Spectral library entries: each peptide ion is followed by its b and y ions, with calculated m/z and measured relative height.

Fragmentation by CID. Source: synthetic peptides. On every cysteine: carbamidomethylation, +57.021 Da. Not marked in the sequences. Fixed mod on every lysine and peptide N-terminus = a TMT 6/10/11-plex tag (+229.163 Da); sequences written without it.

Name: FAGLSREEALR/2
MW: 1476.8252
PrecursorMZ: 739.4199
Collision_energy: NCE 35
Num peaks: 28
288.20 5 y2
359.24 74 y3
377.24 30 b1
430.73 3 y7++
431.26 8 b6++
448.28 23 b2
487.27 6 y8++
488.28 65 y4
495.78 6 b7++
505.30 20 b3
515.79 6 y9++
551.30 21 y10++
560.30 32 b8++
595.82 17 b9++
617.33 25 y5
618.38 37 b4
652.36 87 b10++
705.41 18 b5
773.43 4 y6
860.46 13 y7
861.51 27 b6
973.54 16 y8
990.56 64 b7
1030.56 9 y9
1101.60 16 y10
1119.60 100 b8
1190.64 16 b9
1303.72 95 b10

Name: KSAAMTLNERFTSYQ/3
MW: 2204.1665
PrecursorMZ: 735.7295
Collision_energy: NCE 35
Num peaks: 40
294.22 5 b1++
310.14 9 y2
337.73 11 b2++
373.25 23 b3++
408.77 42 b4++
474.29 35 b5++
522.74 8 y8++
524.81 58 b6++
579.28 5 y9++
581.36 40 b7++
587.43 9 b1
629.81 9 y10++
638.38 46 b8++
645.29 8 y5
674.46 11 b2
695.33 9 y11++
702.90 62 b9++
730.85 2 y12++
745.50 5 b3
766.36 3 y13++
780.95 23 b10++
801.39 22 y6
809.88 3 y14++
816.53 12 b4
854.48 11 b11++
905.01 46 b12++
930.43 11 y7
947.57 14 b5
948.52 62 b13++
1030.06 100 b14++
1044.47 29 y8
1048.62 2 b6
1157.56 14 y9
1161.71 3 b7
1258.61 11 y10
1275.75 3 b8
1389.65 6 y11
1460.68 5 y12
1531.72 2 y13
1618.75 3 y14

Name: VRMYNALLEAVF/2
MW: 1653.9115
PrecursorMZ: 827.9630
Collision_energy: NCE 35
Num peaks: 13
482.77 2 b6++
539.31 5 b7++
595.85 9 b8++
660.37 39 b9++
663.85 3 y11++
695.89 100 b10++
745.42 57 b11++
779.44 1 b4
964.52 1 b6
1077.61 3 b7
1190.69 3 b8
1319.73 2 b9
1390.77 2 b10

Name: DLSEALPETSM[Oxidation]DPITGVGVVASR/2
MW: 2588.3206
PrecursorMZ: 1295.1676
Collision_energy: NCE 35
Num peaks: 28
458.28 4 b2
545.31 4 b3
588.35 6 y6
674.36 18 b4
687.41 2 y7
744.44 8 y8
745.39 39 b5
845.48 6 y9
858.48 54 b6
955.53 2 b7
958.57 1 y10
1055.62 100 y11
1084.57 8 b8
1123.07 2 y22++
1170.65 4 y12
1185.62 5 b9
1272.65 6 b10
1317.68 1 y13
1404.72 5 y14
1419.69 2 b11
1505.76 6 y15
1534.71 43 b12
1634.81 1 y16
1731.86 51 y17
1744.85 3 b14
1844.94 6 y18
1845.90 4 b15
1915.98 4 y19